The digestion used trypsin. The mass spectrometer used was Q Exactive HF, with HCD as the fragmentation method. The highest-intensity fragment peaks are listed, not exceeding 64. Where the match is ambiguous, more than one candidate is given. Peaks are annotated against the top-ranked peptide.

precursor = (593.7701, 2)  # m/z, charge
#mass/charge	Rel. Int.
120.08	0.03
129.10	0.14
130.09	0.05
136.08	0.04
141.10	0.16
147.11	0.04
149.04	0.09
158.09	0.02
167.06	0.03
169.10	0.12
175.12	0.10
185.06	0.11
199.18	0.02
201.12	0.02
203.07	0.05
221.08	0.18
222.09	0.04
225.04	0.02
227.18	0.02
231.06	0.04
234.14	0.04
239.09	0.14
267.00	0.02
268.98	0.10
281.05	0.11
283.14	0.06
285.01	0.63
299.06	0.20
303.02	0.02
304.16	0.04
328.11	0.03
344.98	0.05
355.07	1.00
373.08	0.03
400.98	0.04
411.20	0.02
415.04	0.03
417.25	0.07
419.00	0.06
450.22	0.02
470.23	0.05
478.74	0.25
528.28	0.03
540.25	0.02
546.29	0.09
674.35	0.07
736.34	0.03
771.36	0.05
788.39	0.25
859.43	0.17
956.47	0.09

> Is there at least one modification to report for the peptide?
No, there is none to report.

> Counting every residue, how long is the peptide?
It contains 10 residues.

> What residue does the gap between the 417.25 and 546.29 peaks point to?
The step is 129.04; glutamate (E) has residue mass 129.04 and matches it.

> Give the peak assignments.
- y1, 175.12
- y2, 304.16
- y3, 417.25
- y4, 546.29
- y5, 674.35
- y6, 788.39
- y7, 859.43
- y8, 956.47
- y8²⁺, 478.74
- b2, 231.06
- b3, 328.11
- y1-NH3, 158.09
- y4-H2O, 528.28
- y6-NH3, 771.36
- y8-NH3²⁺, 470.23
- a2, 203.07
- int PAN, 283.14
- int PANQ, 411.20
- int PANQE, 540.25

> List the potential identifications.
DDPANQEIER
Chance of being right: 99%

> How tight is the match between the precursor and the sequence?
Error -0.5 ppm vs. calculated m/z 593.7704.

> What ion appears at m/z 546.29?
The peak at m/z 546.29 comes from y4, that is, the last 4 residues (EIER), charge 1+.